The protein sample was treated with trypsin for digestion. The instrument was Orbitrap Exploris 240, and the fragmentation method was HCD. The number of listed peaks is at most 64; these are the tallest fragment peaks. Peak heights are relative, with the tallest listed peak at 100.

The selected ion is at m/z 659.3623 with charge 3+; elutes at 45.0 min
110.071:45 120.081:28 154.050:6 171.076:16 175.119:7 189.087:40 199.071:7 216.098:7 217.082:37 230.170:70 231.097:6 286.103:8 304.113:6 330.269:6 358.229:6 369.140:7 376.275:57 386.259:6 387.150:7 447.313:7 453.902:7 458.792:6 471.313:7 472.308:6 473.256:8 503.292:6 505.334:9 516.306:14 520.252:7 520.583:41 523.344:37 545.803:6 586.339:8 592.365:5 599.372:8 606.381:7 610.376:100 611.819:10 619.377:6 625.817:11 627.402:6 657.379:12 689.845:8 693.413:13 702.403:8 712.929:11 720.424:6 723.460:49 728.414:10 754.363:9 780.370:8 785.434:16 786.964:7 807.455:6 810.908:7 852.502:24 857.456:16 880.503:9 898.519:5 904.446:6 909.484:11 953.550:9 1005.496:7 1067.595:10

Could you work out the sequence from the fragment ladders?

The precursor appears at m/z 659.3623 with charge 3+; its neutral mass is 1975.065 Da.

The y ladder begins at 19.018 (water plus a proton) and is read from the C-terminus:
y1 376.275: +357.257 = K(+229.16)
y2 523.344: +147.069 = F
y3 610.376: +87.032 = S
y4 723.460: +113.084 = L/I
y5 852.502: +129.042 = E
y6 953.550: +101.048 = T
y7 1067.595: +114.045 = N
Spacing between the final y ion and MH+: 908.48 = a gap, not read here

Series: b; read from: N-terminus; start: a proton (1.007):
b2 217.082: +216.075 = perhaps D + T, or E + S (order unknown)
b3 304.113: +87.031 = S
b? 909.484: +605.371 = a gap, not read here

The steps fix [216.075]S[605.371]NTELSFK[+229.1629], where a mass stands for residues that they leave open. L is written for L/I.

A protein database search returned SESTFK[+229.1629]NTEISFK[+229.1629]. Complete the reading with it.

The gap of 216.075 is SE, calculated 216.075.
The gap of 605.371 is TFK[+229.1629], calculated 605.374.
Whole peptide: calculated 1975.067 Da, measured 1975.065.

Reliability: secure, 99%
Peak assignments:
610.376,y3
230.170,cleaved tag
376.275,y1
723.460,y4
189.087,a2
217.082,b2
523.344,y2
120.081,imm F
852.502,y5
693.413,internal STFK[+229.1629]
909.484,b6
712.929,y8²⁺
1067.595,y7
953.550,y6
880.503,y11²⁺
505.334,y2-H2O
702.403,internal K[+229.1629]NTE
286.103,b3-H2O
216.098,internal NT
199.071,b2-H2O
387.150,b4-H2O
606.381,internal TFK[+229.1629]
472.308,internal K[+229.1629]N
619.377,internal FK[+229.1629]N
231.097,internal TE
304.113,b3
720.424,internal TFK[+229.1629]N
592.365,y3-H2O